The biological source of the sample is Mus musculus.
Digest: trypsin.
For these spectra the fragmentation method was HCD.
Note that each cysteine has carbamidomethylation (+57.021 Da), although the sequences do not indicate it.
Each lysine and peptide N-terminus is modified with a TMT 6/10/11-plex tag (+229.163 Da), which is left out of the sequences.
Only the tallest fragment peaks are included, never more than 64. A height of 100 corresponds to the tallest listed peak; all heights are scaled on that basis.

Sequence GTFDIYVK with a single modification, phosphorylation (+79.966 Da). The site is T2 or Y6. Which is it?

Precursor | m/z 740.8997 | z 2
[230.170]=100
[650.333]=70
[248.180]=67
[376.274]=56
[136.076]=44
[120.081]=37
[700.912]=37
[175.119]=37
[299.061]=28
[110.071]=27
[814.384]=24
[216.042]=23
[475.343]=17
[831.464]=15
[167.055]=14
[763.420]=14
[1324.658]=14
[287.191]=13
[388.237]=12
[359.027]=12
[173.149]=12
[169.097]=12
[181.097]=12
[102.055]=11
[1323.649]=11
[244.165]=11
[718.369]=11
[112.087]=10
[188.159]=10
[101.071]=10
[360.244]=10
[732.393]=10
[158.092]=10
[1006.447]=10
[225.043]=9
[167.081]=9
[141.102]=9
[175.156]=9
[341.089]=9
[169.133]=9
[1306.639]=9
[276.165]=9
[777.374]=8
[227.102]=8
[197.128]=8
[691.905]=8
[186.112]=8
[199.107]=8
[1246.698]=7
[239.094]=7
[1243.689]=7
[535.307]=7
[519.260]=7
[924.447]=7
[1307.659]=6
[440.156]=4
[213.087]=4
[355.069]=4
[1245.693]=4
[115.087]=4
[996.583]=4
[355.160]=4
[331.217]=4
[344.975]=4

Y6 fits b4 at 650.333, b5 at 763.420 and y4 at 831.464; the alternative, T2, fails to. The residue carrying it is Y6: GTFDIY[+79.9663]VK.

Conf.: high
Labelled peaks: {"230.170": "cleaved tag", "650.333": "b4", "376.274": "y1", "136.076": "immonium Y", "120.081": "immonium F", "216.042": "immonium Y(ph)", "475.343": "y2", "831.464": "y4", "763.420": "b5", "287.191": "b1", "388.237": "b2", "718.369": "y3", "360.244": "a2", "1006.447": "b6", "691.905": "precursor-H3PO4++", "535.307": "b3"}